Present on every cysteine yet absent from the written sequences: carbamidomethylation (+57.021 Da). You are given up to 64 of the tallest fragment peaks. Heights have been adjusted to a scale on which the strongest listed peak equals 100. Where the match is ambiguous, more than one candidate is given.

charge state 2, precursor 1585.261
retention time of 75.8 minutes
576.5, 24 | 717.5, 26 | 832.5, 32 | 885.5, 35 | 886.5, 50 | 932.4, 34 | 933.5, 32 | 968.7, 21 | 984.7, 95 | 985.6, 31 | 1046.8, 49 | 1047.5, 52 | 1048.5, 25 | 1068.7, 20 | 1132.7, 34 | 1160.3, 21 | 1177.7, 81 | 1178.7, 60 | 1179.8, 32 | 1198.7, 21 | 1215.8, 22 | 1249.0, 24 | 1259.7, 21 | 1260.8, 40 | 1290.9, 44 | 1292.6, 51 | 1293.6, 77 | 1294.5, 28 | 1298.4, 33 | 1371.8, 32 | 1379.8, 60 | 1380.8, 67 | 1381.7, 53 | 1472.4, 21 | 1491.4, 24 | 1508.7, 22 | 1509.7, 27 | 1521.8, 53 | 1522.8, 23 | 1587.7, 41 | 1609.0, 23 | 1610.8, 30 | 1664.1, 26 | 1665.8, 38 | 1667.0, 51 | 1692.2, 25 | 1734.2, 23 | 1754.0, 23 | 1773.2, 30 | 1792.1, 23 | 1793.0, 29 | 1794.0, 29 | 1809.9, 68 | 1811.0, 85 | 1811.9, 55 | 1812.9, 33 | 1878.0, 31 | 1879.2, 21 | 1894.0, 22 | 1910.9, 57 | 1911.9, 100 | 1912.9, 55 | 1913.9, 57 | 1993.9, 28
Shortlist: {"LDAEFPLVVFQTGSGTQSNMNTN[+0.9840]EVISNR": "50%", "LDAEFPLVVFQTGSGTQSNMNTNEVISN[+0.9840]R": "30%", "LDAEFPLVVFQTGSGTQSNMN[+0.9840]TNEVISNR": "10%", "LDAEFPLVVFQTGSGTQSN[+0.9840]MNTNEVISNR": "5%"}
Same sequence; the site is what is uncertain.
Source protein: Fumarate hydratase class II (fumC, U1FE75)
Protein positions: 87-115
Observed mass: 3168.507 Da
Labelled peaks (top candidate):
| m/z | ion |
|---|---|
| 576.5 | b5 |
| 717.5 | y6 |
| 832.5 | y7 |
| 885.5 | b8 |
| 984.7 | b9 |
| 985.6 | b9 iso1 |
| 1047.5 | y9 |
| 1048.5 | y9 iso1 |
| 1249.0 | y23²⁺ |
| 1259.7 | b11 |
| 1292.6 | y11 |
| 1379.8 | y12 |
| 1609.0 | y14 |
| 1665.8 | y15 |
| 1793.0 | y17-NH3 |
| 1794.0 | y17-NH3 iso1 |
| 1809.9 | y17 |
| 1811.0 | y17 iso1 |
| 1878.0 | b18 |
| 1879.2 | b18 iso1 |
| 1894.0 | y18-NH3 |
| 1910.9 | y18 |

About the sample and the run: Organism of origin: Cutibacterium granulosum DSM 20700. The proteins underwent trypsin digestion. The spectra come from Orbitrap Fusion Lumos, and fragmentation was by CID. Fragment masses are of low resolution, good to about 0.5 m/z.